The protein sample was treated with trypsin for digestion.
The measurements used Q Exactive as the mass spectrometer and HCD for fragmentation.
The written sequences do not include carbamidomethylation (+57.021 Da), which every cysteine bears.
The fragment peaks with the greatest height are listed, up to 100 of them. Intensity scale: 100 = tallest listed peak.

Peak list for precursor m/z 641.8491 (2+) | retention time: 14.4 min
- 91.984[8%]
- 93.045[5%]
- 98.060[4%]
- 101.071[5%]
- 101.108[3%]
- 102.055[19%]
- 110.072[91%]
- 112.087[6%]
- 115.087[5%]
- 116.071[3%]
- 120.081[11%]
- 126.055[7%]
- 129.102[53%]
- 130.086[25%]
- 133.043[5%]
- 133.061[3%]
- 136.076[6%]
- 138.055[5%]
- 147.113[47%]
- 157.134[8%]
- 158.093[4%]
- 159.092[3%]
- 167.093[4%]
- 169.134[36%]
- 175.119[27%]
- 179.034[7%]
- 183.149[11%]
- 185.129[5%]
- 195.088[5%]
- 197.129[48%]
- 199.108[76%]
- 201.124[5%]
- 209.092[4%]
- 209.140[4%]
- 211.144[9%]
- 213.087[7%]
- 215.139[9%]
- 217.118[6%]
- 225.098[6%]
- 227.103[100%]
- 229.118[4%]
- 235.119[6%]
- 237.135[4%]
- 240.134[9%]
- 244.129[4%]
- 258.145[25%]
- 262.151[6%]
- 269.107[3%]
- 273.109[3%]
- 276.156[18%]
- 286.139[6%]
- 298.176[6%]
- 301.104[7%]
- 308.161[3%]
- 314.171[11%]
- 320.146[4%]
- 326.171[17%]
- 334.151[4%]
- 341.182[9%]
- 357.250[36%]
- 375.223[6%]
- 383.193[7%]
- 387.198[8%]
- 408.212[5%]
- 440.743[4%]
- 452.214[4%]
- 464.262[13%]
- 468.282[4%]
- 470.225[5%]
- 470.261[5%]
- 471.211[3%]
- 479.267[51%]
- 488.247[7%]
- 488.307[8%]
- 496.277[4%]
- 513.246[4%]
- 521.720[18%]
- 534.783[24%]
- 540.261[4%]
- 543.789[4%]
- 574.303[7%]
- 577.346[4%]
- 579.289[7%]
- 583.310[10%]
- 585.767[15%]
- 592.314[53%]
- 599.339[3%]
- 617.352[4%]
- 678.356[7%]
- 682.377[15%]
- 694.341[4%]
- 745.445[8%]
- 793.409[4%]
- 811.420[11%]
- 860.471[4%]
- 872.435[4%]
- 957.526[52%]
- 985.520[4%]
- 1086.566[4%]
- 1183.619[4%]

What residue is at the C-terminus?
Lysine [K].

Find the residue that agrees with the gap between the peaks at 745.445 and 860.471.
The residue matching the gap of 115.026 is aspartate (D), residue mass 115.027.

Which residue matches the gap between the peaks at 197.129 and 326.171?
A difference of 129.042 is observed; it matches glutamate (E), residue mass 129.043.

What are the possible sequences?
VPEPDKELVEK
Match confidence: confident

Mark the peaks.
101.108 → immonium K
102.055 → immonium E
129.102 → y1-H2O
130.086 → y1-NH3
147.113 → y1
169.134 → a2
197.129 → b2
258.145 → y2-H2O
276.156 → y2
298.176 → a3
308.161 → b3-H2O
326.171 → b3
341.182 → internal-PDK
375.223 → y3
470.225 → internal-EPDK
470.261 → y8-H2O²⁺
479.267 → y8²⁺
488.307 → y4
534.783 → y9-H2O²⁺
543.789 → y9²⁺
583.310 → y10-H2O²⁺
592.314 → y10²⁺
599.339 → y5-H2O
617.352 → y5
682.377 → internal-PDKELV
745.445 → y6
860.471 → y7
957.526 → y8
1086.566 → y9
1183.619 → y10